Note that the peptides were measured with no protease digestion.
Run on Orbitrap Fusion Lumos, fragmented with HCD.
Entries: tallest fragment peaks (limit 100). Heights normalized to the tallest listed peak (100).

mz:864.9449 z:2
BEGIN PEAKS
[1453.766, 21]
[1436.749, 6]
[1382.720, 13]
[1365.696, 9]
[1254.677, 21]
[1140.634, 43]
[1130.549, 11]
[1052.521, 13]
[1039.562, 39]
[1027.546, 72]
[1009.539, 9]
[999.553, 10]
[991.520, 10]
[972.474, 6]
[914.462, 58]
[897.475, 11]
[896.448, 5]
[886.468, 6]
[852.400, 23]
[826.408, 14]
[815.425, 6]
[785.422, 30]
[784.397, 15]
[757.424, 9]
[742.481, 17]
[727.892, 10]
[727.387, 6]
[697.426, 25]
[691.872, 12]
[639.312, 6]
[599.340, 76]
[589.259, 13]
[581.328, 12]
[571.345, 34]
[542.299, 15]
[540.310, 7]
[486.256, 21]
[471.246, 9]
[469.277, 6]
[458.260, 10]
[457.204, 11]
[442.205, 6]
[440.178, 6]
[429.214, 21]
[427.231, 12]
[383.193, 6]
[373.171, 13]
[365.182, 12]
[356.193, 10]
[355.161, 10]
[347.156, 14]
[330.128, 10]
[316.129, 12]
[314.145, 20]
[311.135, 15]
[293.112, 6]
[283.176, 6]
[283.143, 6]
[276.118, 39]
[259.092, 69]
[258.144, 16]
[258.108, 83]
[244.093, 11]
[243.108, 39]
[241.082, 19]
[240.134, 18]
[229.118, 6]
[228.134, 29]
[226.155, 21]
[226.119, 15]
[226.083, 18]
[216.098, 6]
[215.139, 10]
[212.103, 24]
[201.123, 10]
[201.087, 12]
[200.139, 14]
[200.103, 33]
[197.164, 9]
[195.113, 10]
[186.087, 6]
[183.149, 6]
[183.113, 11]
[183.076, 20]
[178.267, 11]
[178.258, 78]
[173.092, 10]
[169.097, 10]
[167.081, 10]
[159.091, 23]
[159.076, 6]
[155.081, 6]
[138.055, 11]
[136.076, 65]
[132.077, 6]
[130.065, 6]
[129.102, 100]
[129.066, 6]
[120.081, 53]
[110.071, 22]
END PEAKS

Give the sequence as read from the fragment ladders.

A neutral mass of 1727.875 Da follows from the precursor at m/z 864.9449 with charge 2+.

Stepping through the y ions from the C-terminus, beginning from water plus a proton (19.018):
y2 276.118: +257.100 = perhaps A + W, or E + Q (order unknown)
y3 347.156: +71.038 = A
y5 589.259: +242.103 = perhaps N + Q (order unknown)
y7 815.425: +226.166 = tentatively L/I + L/I
y9 1130.549: +315.124 = perhaps E + W (order unknown)
Subtract the last y ion from the whole peptide (MH+): 598.33 = a stretch that the mass alone does not identify

Stepping through the b ions from the N-terminus, beginning from a proton (1.007):
b2 258.144: +257.137 = perhaps E + K, or R + T (order unknown)
b3 373.171: +115.027 = D
b4 486.256: +113.085 = L/I
b5 599.340: +113.084 = L/I
b6 785.422: +186.082 = W
b7 914.462: +129.040 = E
b8 1027.546: +113.084 = L/I
b9 1140.634: +113.088 = L/I
b10 1254.677: +114.043 = N
b11 1382.720: +128.043 = Q
b12 1453.766: +71.046 = A
From the last b ion up to MH+ less water: 257.11 = perhaps A + W, or E + Q (order unknown)

These singly charged ions give only part of the sequence: [257.137 Da]DLLWELLNQA[257.100 Da]. Leu and Ile weigh the same, so both are written L.

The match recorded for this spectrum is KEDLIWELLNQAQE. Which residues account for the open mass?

The gap of 257.137 is KE, calculated 257.138.
The gap of 257.100 is QE, calculated 257.101.
Calculated mass 1727.873 Da; observed 1727.875 Da.

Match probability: 99%
Peak identities: 159.091 imm W | 240.134 b2-H2O+ | 258.108 y2-H2O+ | 258.144 b2+ | 259.092 y2-NH3+ | 276.118 y2+ | 314.145 int(NQA) | 330.128 y3-NH3+ | 347.156 y3+ | 355.161 b3-H2O+ | 356.193 int(LNQ) | 373.171 b3+ | 427.231 int(LNQA) | 429.214 int(IWE) | 442.205 int(NQAQ) | 457.204 y4-H2O+ | 458.260 a4+ | 469.277 int(LLNQ) | 471.246 int(EDLI) | 486.256 b4+ | 542.299 int(LIWE) | 571.345 a5+ | 581.328 b5-H2O+ | 589.259 y5+ | 599.340 b5+ | 691.872 b11++ | 727.387 b12++ | 757.424 a6+ | 785.422 b6+ | 815.425 y7+ | 886.468 a7+ | 896.448 b7-H2O+ | 914.462 b7+ | 999.553 a8+ | 1009.539 b8-H2O+ | 1027.546 b8+ | 1130.549 y9+ | 1140.634 b9+ | 1254.677 b10+ | 1365.696 b11-NH3+ | 1382.720 b11+ | 1436.749 b12-NH3+ | 1453.766 b12+